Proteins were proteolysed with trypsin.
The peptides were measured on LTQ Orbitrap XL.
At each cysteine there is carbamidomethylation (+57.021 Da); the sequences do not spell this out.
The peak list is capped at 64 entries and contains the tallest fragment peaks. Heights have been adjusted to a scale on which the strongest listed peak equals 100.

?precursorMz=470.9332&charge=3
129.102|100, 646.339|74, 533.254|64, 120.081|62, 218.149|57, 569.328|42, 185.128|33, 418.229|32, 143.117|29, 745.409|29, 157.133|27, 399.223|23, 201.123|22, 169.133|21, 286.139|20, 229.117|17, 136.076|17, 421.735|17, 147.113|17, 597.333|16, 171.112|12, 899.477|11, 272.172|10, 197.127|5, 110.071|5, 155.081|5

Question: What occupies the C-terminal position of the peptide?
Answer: K, lysine.

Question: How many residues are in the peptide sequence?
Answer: Number of residues: 14.

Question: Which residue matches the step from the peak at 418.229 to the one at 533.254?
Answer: Measured gap 115.025 versus residue mass 115.027: a match to aspartate (D).

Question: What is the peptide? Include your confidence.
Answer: LAVDIGPVIDAEAK (firm)

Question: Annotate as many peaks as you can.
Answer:
129.102  y1-H2O
143.117  int(AV-CO)
147.113  y1
155.081  int(GP)
157.133  a2
169.133  int(PV-CO)
171.112  int(AV)
185.128  b2
197.127  int(PV)
201.123  y2-NH3
218.149  y2
229.117  int(DI)
286.139  int(AVD)
399.223  b4
418.229  y4
421.735  y8 2+
533.254  y5
569.328  b6
646.339  y6
745.409  y7
899.477  y9

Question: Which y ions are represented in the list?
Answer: y1, y2, y4, y5, y6, y7, y8 and y9.

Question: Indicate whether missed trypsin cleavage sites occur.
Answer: No.